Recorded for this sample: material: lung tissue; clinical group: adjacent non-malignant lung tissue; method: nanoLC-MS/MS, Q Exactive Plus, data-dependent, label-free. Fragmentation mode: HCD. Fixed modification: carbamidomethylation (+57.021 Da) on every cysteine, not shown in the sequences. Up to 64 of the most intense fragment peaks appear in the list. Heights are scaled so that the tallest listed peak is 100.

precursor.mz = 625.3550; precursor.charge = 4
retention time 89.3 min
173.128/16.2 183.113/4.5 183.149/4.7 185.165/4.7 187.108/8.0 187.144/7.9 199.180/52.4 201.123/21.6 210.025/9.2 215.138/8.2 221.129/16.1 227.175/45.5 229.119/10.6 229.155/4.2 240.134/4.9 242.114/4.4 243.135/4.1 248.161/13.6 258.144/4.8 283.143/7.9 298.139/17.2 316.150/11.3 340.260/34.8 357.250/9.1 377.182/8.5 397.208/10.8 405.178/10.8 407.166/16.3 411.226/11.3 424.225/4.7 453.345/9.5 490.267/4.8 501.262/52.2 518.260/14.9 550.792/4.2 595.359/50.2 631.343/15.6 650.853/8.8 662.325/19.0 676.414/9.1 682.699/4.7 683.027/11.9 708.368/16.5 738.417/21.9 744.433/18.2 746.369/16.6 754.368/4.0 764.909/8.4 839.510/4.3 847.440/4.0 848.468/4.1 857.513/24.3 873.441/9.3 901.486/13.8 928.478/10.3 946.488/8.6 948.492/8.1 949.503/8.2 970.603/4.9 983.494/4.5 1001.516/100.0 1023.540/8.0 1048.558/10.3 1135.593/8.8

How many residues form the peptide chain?
23 residues long.

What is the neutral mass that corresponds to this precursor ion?
By the relation M = (m/z − 1.00728) × 4, M is 2497.391 Da.

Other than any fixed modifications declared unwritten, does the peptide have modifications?
Yes. Present: deamidation on N11.

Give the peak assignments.
* 248.161 = y2
* 595.359 = y5
* 847.440 = y7
* 424.225 = y7^2
* 1001.516 = y9
* 501.262 = y9^2
* 550.792 = y10^2
* 650.853 = y12^2
* 708.368 = y13^2
* 764.909 = y14^2
* 946.488 = y17^2
* 631.343 = y17^3
* 1023.540 = y19^2
* 682.699 = y19^3
* 227.175 = b2
* 340.260 = b3
* 453.345 = b4
* 857.513 = b8
* 970.603 = b9
* 983.494 = y9-18
* 839.510 = b8-18
* 199.180 = a2
* 173.128 = int. VT-28
* 183.113 = int. VT-18
* 187.144 = int. IT-28
* 201.123 = int. VT
* 215.138 = int. IT
* 229.119 = int. IN(deam)
* 242.114 = int. PGS
* 298.139 = int. N(deam)VT-18
* 316.150 = int. N(deam)VT
* 405.178 = int. PGSY
* 407.166 = int. PGHD
* 518.260 = int. PGSYI

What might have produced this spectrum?
  LLLLPGSYIIN(deam)VTVPGHDPHITK (99%)

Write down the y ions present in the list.
y2, y5, y7, y9, y10, y12, y13, y14, y17 and y19.